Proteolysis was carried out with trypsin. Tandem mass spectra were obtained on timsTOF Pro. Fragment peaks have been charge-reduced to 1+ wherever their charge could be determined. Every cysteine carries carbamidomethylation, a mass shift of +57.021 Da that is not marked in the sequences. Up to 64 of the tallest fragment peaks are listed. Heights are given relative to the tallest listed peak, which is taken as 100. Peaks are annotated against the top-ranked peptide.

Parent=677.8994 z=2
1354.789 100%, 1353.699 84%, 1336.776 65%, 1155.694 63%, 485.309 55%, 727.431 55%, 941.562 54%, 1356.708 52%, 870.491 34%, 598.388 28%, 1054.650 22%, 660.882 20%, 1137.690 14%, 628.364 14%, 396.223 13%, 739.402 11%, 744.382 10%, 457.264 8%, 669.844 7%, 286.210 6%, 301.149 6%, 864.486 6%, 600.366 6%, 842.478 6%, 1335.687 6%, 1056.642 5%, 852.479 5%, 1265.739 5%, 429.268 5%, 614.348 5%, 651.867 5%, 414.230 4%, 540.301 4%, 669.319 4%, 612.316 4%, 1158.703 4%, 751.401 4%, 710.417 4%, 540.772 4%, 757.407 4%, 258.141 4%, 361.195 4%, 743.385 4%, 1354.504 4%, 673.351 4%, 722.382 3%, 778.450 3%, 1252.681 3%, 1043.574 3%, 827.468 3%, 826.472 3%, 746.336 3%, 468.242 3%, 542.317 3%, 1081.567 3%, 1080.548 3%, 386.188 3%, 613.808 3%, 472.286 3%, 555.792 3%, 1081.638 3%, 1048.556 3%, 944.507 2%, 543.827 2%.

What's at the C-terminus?
Lysine, i.e. K.

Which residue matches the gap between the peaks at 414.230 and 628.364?
The difference is 214.134, which corresponds to lysine (K) with hydroxyisobutyrylation, residue mass 214.132.

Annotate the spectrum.
485.309 y4 | 598.388 y5 | 727.431 y6 | 941.562 y7 | 1054.650 y8 | 1155.694 y9 | 301.149 b3 | 414.230 b4 | 628.364 b5 | 757.407 b6 | 870.491 b7 | 258.141 y2-NH3 | 1137.690 y9-H2O | 1265.739 y10-H2O | 396.223 b4-H2O | 739.402 b6-H2O | 852.479 b7-H2O | 600.366 a5 | 1354.789 parent | 429.268 TLK(hib) internal | 457.264 LK(hib)E internal

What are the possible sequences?
AQTLK(hib)ELPLQK
Estimated confidence: 0.90
Alternative assignments: none in contention

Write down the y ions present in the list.
y4, y5, y6, y7, y8 and y9.